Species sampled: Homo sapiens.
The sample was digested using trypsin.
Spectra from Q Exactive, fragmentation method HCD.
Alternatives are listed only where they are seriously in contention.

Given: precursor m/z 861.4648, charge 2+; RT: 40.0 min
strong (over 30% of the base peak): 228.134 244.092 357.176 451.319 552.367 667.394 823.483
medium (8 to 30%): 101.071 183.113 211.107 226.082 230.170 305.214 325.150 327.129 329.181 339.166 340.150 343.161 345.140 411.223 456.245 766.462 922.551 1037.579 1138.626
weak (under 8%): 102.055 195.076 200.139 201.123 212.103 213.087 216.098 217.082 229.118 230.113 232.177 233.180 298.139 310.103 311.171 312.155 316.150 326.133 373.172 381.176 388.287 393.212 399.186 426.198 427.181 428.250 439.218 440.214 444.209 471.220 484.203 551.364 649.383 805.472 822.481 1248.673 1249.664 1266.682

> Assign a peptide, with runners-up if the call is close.
INEVQTDVGVDTK[TMTpro] [99%]

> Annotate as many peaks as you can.
- 101.071: imm. Q
- 102.055: imm. E
- 200.139: a2
- 201.123: int. EV-CO
- 211.107: b2-NH3
- 212.103: int. QT-H2O
- 216.098: int. NE-CO
- 217.082: int. TD
- 226.082: int. NE-H2O
- 228.134: b2
- 229.118: int. EV
- 230.113: int. QT
- 244.092: int. NE
- 298.139: int. TDV-H2O
- 305.214: cleaved tag
- 316.150: int. TDV
- 325.150: int. NEV-H2O
- 327.129: int. QTD-H2O
- 329.181: a3
- 339.166: b3-H2O
- 340.150: b3-NH3
- 343.161: int. NEV
- 345.140: int. QTD
- 357.176: b3
- 373.172: int. TDVG
- 428.250: a4
- 439.218: b4-NH3
- 444.209: int. VQTD
- 451.319: y1
- 456.245: b4
- 471.220: int. NEVQ
- 552.367: y2
- 649.383: y3-H2O
- 667.394: y3
- 766.462: y4
- 805.472: y5-H2O
- 823.483: y5
- 922.551: y6
- 1037.579: y7
- 1138.626: y8
- 1248.673: y9-H2O
- 1249.664: y9-NH3
- 1266.682: y9

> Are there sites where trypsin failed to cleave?
Missed sites: 0.

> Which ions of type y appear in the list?
y1, y2, y3, y4, y5, y6, y7, y8 and y9.